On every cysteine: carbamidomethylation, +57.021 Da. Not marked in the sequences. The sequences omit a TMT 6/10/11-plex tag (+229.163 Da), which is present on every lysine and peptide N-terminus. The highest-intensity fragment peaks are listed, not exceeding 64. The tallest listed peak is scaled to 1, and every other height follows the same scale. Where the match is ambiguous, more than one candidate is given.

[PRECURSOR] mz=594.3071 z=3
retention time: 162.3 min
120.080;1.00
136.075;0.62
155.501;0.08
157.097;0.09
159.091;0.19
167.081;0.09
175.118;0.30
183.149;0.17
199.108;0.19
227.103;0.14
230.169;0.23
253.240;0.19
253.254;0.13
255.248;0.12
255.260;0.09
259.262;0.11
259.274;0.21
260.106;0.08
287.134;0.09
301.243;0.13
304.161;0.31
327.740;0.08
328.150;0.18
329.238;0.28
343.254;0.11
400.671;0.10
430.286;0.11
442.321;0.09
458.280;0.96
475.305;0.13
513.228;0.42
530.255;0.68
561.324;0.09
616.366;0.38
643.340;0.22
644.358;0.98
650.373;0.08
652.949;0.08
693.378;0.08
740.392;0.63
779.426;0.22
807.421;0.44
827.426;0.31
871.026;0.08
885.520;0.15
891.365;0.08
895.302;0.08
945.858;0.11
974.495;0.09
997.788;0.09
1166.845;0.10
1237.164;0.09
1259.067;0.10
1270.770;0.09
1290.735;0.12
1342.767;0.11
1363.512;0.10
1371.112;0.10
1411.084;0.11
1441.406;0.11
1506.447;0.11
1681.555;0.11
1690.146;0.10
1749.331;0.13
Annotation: y1 175.118 | y2 304.161 | y4 530.255 | y5 643.340 | y6 740.392 | y7 827.426 | y8 974.495 | b1 329.238 | b2 458.280 | b3 644.358 | b4 807.421 | y2-NH3 287.134 | y4-NH3 513.228 | a1 301.243 | a2 430.286 | a3 616.366 | a4 779.426 | int. PE-CO 199.108 | int. PE 227.103 | immonium F 120.080 | immonium Y 136.075 | immonium W 159.091 | tag ion 230.169
Proposed sequence: VEWYFSPLPEER (confidence 99%)
Mass error: -2.2 ppm | Matched intensity: 67% | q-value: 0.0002 | Species: Mytilus galloprovincialis

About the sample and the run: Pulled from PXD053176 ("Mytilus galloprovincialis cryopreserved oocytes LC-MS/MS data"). The sample was prepared from Mytilus galloprovincialis. Recorded for this sample: material: oocytes; multiplexed conditions: seawater control, DMSO 1.5 M, ethylene glycol 1.5 M, each cryoprotectant with flash freezing or monitored slow freezing; fraction: 5. Proteolytic enzyme: trypsin. The peptides were measured on LTQ Orbitrap Elite.